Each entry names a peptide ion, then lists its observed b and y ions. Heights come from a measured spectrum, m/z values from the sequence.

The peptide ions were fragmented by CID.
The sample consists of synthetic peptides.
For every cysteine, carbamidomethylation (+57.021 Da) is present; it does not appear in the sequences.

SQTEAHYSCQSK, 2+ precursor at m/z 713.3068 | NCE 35
216.098	10	b2
234.145	6	y2
317.146	5	b3
362.203	3	y3
409.177	1	b7^2
446.188	6	b4
455.198	7	y7^2
490.716	9	y8^2
517.225	9	b5
522.234	14	y4
532.709	5	b9^2
555.238	7	y9^2
596.738	28	b10^2
605.761	86	y10^2
609.266	74	y5
640.254	4	b11^2
654.284	48	b6
669.791	6	y11^2
772.329	90	y6
817.348	48	b7
904.380	22	b8
909.388	100	y7
980.425	65	y8
1064.410	14	b9
1109.468	38	y9
1192.469	27	b10
1210.516	46	y10
1279.501	18	b11

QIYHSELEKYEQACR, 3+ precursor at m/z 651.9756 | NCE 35
203.597	1	y3^2
242.150	2	b2
267.626	1	y4^2
271.640	1	b4^2
315.156	1	b5^2
332.148	1	y5^2
335.150	3	y2
379.677	1	b6^2
405.213	3	b3
406.187	10	y3
413.679	8	y6^2
436.219	1	b7^2
477.727	16	y7^2
500.740	1	b8^2
534.245	22	y4
542.248	7	y8^2
542.272	7	b4
598.790	19	y9^2
629.304	8	b5
646.320	100	b10^2
663.288	22	y5
663.311	22	y10^2
706.827	33	y11^2
710.841	3	b11^2
758.347	2	b6
775.357	19	y12^2
810.389	1	b13^2
826.351	29	y6
856.888	65	y13^2
871.431	2	b7
913.431	2	y14^2
954.446	3	y7
1000.473	4	b8
1083.489	1	y8
1128.568	1	b9
1196.573	1	y9
1325.615	1	y10
1412.647	1	y11

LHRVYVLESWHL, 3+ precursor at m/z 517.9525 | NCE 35
204.129	1	b3^2
228.124	1	y3^2
251.150	12	b2
253.664	4	b4^2
269.161	15	y2
271.640	1	y4^2
335.195	32	b5^2
336.161	10	y5^2
384.729	100	b6^2
392.703	25	y6^2
407.251	4	b3
441.271	84	b7^2
442.237	52	y7^2
455.240	13	y3
505.793	50	b8^2
506.320	67	b4
542.272	51	y4
549.309	11	b9^2
573.303	1	y9^2
642.348	4	b10^2
651.354	44	y10^2
669.383	22	b5
671.315	81	y5
710.878	16	b11^2
719.883	34	y11^2
768.452	49	b6
784.399	57	y6
881.536	8	b7
883.467	10	y7
1010.578	1	b8
1046.531	2	y8
1097.610	1	b9
1145.599	1	y9
1283.690	1	b10

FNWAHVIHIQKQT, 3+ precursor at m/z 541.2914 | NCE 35
248.124	3	y2
262.119	53	b2
309.184	6	y5^2
328.651	2	b5^2
376.219	8	y3
377.714	7	y6^2
378.185	7	b6^2
434.256	13	y7^2
434.727	13	b7^2
448.198	21	b3
483.790	20	y8^2
503.256	75	b8^2
504.278	36	y4
552.320	21	y9^2
559.798	7	b9^2
587.838	47	y10^2
617.362	19	y5
623.828	10	b10^2
656.294	7	b5
680.878	100	y11^2
687.875	35	b11^2
737.899	29	y12^2
751.904	12	b12^2
754.421	13	y6
755.362	19	b6
867.505	8	y7
868.446	11	b7
966.573	4	y8
1005.505	5	b8
1103.632	1	y9
1118.589	1	b9
1246.648	1	b10

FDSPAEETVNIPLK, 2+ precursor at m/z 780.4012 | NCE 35
260.197	1	y2
263.103	3	b2
350.135	7	b3
357.250	63	y3
447.187	1	b4
457.271	1	y8^2
470.334	15	y4
518.225	6	b5
557.311	1	y10^2
584.377	20	y5
605.838	100	y11^2
647.267	12	b6
649.354	90	y12^2
683.445	17	y6
706.867	6	y13^2
784.493	6	y7
877.357	3	b8
913.535	35	y8
976.426	10	b9
1042.578	25	y9
1090.469	21	b10
1113.615	10	y10
1203.553	55	b11
1210.668	31	y11
1297.700	7	y12
1300.606	1	b12
1412.727	2	y13
1413.690	5	b13